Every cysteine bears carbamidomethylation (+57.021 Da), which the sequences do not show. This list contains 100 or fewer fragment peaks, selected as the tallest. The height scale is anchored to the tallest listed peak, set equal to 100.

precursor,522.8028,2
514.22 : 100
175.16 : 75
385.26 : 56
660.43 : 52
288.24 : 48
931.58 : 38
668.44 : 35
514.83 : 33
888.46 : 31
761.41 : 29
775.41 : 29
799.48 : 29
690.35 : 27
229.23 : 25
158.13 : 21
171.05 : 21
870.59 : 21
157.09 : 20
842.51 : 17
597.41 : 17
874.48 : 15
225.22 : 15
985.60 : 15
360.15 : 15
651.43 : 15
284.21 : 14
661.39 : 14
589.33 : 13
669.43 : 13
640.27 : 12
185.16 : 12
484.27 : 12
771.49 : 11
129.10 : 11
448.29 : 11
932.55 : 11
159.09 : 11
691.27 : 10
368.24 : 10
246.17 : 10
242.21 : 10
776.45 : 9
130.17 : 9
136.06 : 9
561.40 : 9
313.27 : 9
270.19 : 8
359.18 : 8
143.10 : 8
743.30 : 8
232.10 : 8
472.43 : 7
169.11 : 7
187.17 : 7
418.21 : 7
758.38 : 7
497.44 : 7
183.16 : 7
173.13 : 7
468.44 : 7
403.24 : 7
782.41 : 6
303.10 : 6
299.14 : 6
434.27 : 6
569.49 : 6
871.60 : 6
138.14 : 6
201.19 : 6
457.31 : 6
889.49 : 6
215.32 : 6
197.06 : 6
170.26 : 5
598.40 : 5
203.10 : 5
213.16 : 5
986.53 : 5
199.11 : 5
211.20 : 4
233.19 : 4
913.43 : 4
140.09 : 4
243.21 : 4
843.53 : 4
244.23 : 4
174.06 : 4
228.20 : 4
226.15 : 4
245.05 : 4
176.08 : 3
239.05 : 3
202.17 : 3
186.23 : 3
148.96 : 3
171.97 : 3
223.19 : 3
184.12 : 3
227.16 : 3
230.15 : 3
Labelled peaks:
ion	m/z
y1+ +R	175.16
y2+ +A	246.17
y4+ +AM	448.29
y5+ +L	561.40
y6+ +V	660.43
y7+ +D	775.41
y8+ +L	888.46
b2+ +RL	270.19
b3+ +D	385.26
b4+ +V	484.27
b5+ +L	597.41
b6+ +A	668.44
b7+ +M	799.48
b8+ +A	870.59
y1-H2O+	157.09
y1-NH3+	158.13
y2-H2O+	228.20
y3-H2O+	359.18
y7-NH3+	758.38
b3-NH3+	368.24
b6-NH3+	651.43
b7-NH3+	782.41
a1+	129.10
a2+	242.21
a7+	771.49
a8+	842.51
p-H2O++	514.22
b5+ isotope	598.40
y6+ isotope	661.39
b6+ isotope	669.43
y7+ isotope	776.45
b8+ isotope	871.60
y8+ isotope	889.49
Sequence: RLDVLAMAR
Confidence in the match: almost certain
Other contenders: nothing close
Modifications: none | Elemental formula: C44H81N15O12S | Mass error: +0.1 ppm | Matched intensity: 52% | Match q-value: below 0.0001 | Source protein: Fumarate hydratase class II (fumC, A0R2U8) | Protein's organism: Mycolicibacterium smegmatis

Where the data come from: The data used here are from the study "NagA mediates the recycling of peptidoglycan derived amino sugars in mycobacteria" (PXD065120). Sample: Mycolicibacterium smegmatis. Experimental condition: material: whole cells; medium: Middlebrook 7H9; time: mid-exponential phase (OD600 0.8); genotype: wild type. Enzyme used for proteolysis: trypsin. Measured on Orbitrap Fusion. The fragment scans are low resolution (about ±0.5 m/z).